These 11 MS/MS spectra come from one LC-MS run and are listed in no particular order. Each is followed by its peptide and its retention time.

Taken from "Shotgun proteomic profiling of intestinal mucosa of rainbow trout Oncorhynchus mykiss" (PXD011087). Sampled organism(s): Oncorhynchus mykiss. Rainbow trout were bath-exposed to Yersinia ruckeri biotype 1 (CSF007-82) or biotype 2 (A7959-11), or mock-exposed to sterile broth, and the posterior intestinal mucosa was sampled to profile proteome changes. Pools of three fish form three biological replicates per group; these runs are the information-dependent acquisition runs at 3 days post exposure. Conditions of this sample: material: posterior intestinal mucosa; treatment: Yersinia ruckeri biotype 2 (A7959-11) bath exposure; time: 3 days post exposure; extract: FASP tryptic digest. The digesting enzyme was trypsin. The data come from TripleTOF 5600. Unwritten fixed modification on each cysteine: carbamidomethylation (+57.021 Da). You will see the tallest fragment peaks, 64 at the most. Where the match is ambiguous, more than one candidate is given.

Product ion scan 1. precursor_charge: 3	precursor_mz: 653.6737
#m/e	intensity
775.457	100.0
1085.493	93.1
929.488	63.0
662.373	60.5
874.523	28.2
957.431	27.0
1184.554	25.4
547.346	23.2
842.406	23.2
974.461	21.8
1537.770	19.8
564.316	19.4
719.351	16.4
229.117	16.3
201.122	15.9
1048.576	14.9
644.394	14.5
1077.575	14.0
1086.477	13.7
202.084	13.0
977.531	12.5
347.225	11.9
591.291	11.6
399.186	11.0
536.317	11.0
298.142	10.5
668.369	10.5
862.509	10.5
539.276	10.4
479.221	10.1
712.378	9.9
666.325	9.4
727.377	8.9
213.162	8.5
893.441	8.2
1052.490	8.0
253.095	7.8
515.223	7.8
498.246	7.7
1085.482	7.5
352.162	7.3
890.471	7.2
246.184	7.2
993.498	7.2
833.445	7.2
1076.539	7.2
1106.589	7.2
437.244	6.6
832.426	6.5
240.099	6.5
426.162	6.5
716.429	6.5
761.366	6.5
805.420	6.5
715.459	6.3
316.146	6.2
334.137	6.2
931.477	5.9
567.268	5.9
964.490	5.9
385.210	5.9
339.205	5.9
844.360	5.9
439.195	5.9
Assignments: y7 = 775.457 | b9 = 1085.493 | y6 = 662.373 | y8 = 874.523 | b8 = 957.431 | b10 = 1184.554 | y5 = 547.346 | b7 = 842.406 | b5 = 564.316 | ID internal = 229.117 | SL internal = 201.122 | y3 = 347.225 | a5 = 536.317 | b8²⁺ = 479.221 | b6 = 727.377 | b2 = 213.162 | DH internal = 253.095 | DHVY internal = 515.223 | VDH internal = 352.162 | y2 = 246.184
Leading candidate: LVDHVYDDQVIDSLTVK
Assignment confidence: almost certain, 99%
Elution time: 59.6 minutes

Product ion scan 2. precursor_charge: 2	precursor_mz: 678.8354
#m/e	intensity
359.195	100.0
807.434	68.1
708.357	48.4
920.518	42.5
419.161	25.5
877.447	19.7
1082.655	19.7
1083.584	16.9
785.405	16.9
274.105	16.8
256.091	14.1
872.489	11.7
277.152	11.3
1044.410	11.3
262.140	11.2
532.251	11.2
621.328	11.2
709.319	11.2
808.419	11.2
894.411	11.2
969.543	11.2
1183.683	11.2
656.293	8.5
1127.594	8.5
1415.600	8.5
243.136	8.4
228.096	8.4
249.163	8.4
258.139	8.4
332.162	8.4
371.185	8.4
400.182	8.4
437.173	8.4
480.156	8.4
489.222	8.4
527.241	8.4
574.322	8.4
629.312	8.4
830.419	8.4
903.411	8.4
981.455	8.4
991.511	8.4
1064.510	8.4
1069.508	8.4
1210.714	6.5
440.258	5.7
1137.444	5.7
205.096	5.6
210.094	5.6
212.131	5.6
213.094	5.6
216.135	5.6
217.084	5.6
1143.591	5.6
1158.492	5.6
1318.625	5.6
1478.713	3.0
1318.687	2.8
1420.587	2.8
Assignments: y3 = 359.195 | y7 = 807.434 | y6 = 708.357 | y8 = 920.518 | b4-H2O = 419.161 | y9 = 1083.584 | b3 = 274.105 | b3-H2O = 256.091 | y2 = 262.140 | b5-H2O = 532.251 | y5 = 621.328 | b4 = 437.173 | y4-H2O = 440.258
Leading candidate: DGTYLVSYVPDK
Assignment confidence: almost certain, 99%
Elution time: 53.3 minutes

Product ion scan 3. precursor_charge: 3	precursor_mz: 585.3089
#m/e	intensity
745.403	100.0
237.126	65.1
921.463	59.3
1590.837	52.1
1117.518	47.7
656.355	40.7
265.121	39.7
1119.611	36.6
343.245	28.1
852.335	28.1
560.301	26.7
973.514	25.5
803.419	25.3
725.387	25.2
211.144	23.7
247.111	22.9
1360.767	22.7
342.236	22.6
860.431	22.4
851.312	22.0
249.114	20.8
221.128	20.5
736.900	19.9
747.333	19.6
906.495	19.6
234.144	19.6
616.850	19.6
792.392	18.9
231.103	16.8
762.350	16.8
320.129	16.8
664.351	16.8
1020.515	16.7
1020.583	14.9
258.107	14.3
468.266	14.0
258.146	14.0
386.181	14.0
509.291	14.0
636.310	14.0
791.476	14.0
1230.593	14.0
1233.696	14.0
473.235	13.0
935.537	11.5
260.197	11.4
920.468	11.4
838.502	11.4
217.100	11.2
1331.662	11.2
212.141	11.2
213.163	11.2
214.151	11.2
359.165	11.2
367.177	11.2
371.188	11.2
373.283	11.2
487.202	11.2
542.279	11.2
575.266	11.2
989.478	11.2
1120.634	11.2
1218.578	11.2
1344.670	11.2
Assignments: y12²⁺ = 745.403 | a2 = 237.126 | y13 = 1590.837 | b2 = 265.121 | y9 = 1119.611 | y9²⁺ = 560.301 | b2-H2O = 247.111 | y11 = 1360.767 | y12-NH3²⁺ = 736.900 | y7 = 906.495 | y10²⁺ = 616.850 | y6 = 791.476 | y2 = 260.197 | y3 = 373.283
Leading candidate: YTEQLVNDRFDLIK
Assignment confidence: almost certain, 99%
Elution time: 58.0 minutes

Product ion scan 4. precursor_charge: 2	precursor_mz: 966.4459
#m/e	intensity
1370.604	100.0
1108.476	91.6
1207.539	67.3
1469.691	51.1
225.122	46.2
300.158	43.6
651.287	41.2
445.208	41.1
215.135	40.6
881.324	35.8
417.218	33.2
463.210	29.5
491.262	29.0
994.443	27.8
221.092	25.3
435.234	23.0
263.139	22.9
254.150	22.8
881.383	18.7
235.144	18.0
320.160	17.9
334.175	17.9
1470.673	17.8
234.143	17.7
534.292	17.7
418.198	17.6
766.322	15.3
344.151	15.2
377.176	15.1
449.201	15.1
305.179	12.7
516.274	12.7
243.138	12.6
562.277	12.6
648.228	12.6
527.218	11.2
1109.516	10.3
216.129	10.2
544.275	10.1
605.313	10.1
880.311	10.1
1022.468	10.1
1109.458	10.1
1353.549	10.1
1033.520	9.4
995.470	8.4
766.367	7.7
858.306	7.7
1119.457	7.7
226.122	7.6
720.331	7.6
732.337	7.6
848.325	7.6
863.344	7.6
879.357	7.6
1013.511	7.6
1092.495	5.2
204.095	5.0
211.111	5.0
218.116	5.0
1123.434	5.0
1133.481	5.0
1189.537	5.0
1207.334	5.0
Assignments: y11 = 1370.604 | y9 = 1108.476 | y10 = 1207.539 | y12 = 1469.691 | b2-H2O = 225.122 | b3 = 300.158 | y5 = 651.287 | b4-H2O = 445.208 | b4 = 463.210 | y4 = 491.262 | y8 = 994.443 | GY internal = 221.092 | YV internal = 263.139 | YV-CO internal = 235.144 | GYV internal = 320.160 | LGY internal = 334.175 | y2 = 234.143 | a5 = 534.292 | y6 = 766.322 | y3 = 305.179 | b2 = 243.138 | b5 = 562.277 | b5-H2O = 544.275 | b9-H2O = 1033.520 | y7-H2O = 863.344 | y10-H2O = 1189.537
Leading candidate: ELGYVYVNIDDCWASK
Assignment confidence: almost certain, 99%
Elution time: 70.3 minutes

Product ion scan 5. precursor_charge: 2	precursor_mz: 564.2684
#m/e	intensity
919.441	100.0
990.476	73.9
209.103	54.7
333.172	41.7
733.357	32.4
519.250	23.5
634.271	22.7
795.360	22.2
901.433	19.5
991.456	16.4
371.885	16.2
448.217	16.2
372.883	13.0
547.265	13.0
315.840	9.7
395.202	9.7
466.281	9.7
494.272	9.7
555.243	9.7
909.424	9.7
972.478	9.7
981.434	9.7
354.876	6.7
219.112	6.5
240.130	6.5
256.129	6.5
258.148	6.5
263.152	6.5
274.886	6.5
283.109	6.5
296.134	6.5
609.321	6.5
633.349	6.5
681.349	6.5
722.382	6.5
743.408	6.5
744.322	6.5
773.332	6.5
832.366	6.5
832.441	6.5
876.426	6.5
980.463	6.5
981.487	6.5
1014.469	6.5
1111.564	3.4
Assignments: y9 = 919.441 | y10 = 990.476 | b2 = 209.103 | y3 = 333.172 | y5 = 519.250 | y6 = 634.271 | b8 = 795.360 | y9-H2O = 901.433 | b4 = 395.202 | b5 = 494.272 | y10-H2O = 972.478 | b10 = 981.434 | y2-H2O = 258.148 | b3 = 296.134
Leading candidate: HASVVDADGEK
Assignment confidence: almost certain, 99%
Elution time: 14.8 minutes

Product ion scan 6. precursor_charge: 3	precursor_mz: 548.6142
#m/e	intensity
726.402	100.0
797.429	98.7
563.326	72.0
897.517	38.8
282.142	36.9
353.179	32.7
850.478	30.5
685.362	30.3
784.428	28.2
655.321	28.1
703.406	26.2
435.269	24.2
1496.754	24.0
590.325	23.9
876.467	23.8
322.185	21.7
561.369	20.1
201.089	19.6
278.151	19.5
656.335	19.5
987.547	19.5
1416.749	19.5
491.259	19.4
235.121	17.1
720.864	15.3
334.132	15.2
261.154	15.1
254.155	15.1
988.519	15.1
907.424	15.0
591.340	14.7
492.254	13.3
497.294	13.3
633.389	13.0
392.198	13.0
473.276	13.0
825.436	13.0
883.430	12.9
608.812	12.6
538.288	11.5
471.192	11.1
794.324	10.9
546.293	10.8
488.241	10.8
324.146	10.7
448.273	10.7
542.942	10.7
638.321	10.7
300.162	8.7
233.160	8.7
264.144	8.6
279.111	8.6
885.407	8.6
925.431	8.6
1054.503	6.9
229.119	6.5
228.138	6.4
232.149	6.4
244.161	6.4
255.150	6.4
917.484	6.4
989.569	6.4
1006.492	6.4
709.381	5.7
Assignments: y7 = 850.478 | y6 = 703.406 | y12 = 1496.754 | y5 = 590.325 | y2 = 278.151 | y8 = 987.547 | y4 = 491.259 | b3 = 334.132 | y3 = 392.198 | b6 = 794.324 | prec-NH3³⁺ = 542.942 | b8 = 1054.503
Leading candidate: FGEWHHFLVVNMK
Assignment confidence: highly likely, 90%
Elution time: 61.6 minutes

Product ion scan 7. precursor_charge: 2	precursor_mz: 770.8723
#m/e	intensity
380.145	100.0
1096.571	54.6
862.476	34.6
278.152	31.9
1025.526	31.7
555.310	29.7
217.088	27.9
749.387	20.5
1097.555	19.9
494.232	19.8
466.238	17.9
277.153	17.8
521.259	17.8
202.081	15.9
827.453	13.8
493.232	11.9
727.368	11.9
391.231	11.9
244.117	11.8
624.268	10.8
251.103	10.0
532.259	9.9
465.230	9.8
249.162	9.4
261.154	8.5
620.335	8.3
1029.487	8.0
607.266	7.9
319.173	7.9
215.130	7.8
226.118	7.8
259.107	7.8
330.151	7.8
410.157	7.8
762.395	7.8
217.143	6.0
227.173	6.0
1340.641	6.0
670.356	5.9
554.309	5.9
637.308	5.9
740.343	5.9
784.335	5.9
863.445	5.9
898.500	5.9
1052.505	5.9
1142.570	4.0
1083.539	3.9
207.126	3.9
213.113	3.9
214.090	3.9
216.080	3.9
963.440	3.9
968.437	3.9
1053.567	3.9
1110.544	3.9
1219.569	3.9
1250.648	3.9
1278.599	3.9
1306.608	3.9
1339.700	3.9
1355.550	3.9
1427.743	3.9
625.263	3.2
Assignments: y10 = 1096.571 | y8 = 862.476 | y9 = 1025.526 | y7 = 749.387 | y5 = 521.259 | b2 = 202.081 | y6 = 620.335 | y3 = 319.173 | b3 = 259.107
Leading candidate: NSGWAYLEVTTSGR
Assignment confidence: almost certain, 99%
Elution time: 60.1 minutes

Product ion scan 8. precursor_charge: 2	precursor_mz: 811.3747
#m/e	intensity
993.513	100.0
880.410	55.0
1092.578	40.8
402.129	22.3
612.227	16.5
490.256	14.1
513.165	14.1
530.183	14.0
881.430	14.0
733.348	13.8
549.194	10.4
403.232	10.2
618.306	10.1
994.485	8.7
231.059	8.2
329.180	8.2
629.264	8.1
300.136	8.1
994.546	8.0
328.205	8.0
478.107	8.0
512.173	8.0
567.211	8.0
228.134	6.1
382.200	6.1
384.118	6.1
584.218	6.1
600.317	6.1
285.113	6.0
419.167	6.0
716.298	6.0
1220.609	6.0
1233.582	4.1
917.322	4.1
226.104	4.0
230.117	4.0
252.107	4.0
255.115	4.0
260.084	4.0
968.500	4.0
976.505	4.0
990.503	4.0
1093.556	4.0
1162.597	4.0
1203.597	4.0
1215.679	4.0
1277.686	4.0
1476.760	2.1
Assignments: y9 = 993.513 | y8 = 880.410 | y10 = 1092.578 | b4 = 402.129 | b6-NH3 = 612.227 | y5 = 490.256 | b5-NH3 = 513.165 | b5 = 530.183 | y7 = 733.348 | y4 = 403.232 | b2 = 231.059 | y3-NH3 = 329.180 | b6 = 629.264 | b5-H2O = 512.173 | QV internal = 228.134 | b4-H2O = 384.118 | y6-H2O = 600.317 | y11 = 1220.609 | y11-NH3 = 1203.597
Leading candidate: DDNGQVLFDQSGQAK
Assignment confidence: almost certain, 99%
Elution time: 40.2 minutes

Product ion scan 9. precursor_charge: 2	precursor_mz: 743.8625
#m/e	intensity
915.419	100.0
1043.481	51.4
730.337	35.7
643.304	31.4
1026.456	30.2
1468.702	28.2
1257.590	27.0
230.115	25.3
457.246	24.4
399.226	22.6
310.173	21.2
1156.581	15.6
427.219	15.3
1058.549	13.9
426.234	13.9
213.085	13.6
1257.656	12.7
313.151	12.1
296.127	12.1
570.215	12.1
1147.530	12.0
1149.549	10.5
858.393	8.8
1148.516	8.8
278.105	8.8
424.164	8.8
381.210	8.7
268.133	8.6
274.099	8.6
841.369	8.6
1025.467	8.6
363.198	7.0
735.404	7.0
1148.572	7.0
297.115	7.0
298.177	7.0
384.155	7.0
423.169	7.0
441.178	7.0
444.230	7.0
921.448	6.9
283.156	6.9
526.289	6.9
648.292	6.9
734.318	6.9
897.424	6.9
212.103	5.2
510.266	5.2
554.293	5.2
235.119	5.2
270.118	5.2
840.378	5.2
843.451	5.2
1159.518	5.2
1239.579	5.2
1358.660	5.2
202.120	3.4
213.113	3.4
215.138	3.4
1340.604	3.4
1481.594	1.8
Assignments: y8 = 915.419 | y9 = 1043.481 | y6 = 730.337 | y5 = 643.304 | y9-NH3 = 1026.456 | y11 = 1257.590 | b2 = 230.115 | y3 = 457.246 | y2 = 310.173 | y10 = 1156.581 | b4-NH3 = 427.219 | b4-H2O = 426.234 | b2-NH3 = 213.085 | b3-H2O = 313.151 | y7 = 858.393 | y7-NH3 = 841.369 | y9-H2O = 1025.467 | y8-H2O = 897.424 | b2-H2O = 212.103 | b5-H2O = 554.293 | y7-H2O = 840.378 | b11-H2O = 1159.518 | y11-H2O = 1239.579 | y12 = 1358.660 | a2 = 202.120 | TI internal = 215.138 | b12 = 1340.604
Leading candidate: QTTIQGQSGEFYK
Assignment confidence: almost certain, 99%
Elution time: 37.6 minutes

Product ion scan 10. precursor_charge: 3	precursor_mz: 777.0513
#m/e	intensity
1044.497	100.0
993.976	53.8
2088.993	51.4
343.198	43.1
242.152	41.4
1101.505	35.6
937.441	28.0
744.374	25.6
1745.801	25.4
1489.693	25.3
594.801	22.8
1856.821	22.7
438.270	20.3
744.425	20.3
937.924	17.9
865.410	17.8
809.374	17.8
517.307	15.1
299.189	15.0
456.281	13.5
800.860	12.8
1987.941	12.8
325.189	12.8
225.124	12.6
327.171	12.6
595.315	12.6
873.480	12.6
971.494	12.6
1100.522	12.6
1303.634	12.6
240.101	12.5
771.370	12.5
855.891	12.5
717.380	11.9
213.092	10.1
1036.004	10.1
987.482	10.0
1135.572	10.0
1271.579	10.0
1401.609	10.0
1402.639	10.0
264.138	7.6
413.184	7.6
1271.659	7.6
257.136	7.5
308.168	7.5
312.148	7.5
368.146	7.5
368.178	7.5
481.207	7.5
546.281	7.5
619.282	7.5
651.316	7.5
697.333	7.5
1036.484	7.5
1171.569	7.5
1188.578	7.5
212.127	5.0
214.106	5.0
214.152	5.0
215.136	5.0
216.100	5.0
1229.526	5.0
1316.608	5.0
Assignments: y18²⁺ = 1044.497 | y17²⁺ = 993.976 | b3 = 343.198 | b2 = 242.152 | y16²⁺ = 937.441 | y15 = 1745.801 | y13 = 1489.693 | y10²⁺ = 594.801 | y16-NH3 = 1856.821 | b4-H2O = 438.270 | y14²⁺ = 809.374 | y4 = 517.307 | b4 = 456.281 | y14-NH3²⁺ = 800.860 | b3-H2O = 325.189 | b2-NH3 = 225.124 | y7 = 873.480 | y8-NH3 = 971.494 | y9-NH3 = 1100.522 | y11 = 1303.634 | prec-NH3³⁺ = 771.370 | y6 = 717.380 | y18-NH3²⁺ = 1036.004 | y12-NH3 = 1401.609 | y10-NH3 = 1171.569 | y10 = 1188.578 | a2 = 214.152
Leading candidate: IQTLQQQADDAEDRAETLQR
Assignment confidence: almost certain, 99%
Elution time: 49.6 minutes

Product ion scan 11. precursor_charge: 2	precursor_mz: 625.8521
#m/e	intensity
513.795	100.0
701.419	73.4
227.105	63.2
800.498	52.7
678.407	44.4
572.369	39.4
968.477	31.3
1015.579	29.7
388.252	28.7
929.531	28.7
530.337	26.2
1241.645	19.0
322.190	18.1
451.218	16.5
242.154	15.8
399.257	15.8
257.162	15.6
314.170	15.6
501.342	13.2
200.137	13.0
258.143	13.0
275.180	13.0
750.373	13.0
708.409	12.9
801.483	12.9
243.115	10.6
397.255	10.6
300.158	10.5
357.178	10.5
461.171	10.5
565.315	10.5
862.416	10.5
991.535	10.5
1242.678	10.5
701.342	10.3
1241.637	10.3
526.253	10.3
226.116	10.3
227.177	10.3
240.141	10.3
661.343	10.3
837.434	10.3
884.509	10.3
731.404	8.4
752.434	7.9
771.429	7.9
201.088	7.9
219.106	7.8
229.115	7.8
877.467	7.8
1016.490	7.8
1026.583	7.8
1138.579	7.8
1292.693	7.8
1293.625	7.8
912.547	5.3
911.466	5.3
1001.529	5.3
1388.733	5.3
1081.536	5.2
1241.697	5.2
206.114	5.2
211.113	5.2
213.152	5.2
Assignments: y9²⁺ = 513.795 | y6 = 701.419 | y7 = 800.498 | y5 = 572.369 | y3 = 388.252 | y8 = 929.531 | b4 = 451.218 | y2-H2O = 257.162 | EAL internal = 314.170 | y4 = 501.342 | y2-NH3 = 258.143 | b7 = 750.373 | VEA internal = 300.158 | PEVEA internal = 526.253 | y9 = 1026.583
Leading candidate: (pyro)-QLPEVEALLQK
Assignment confidence: almost certain, 99%
Elution time: 75.0 minutes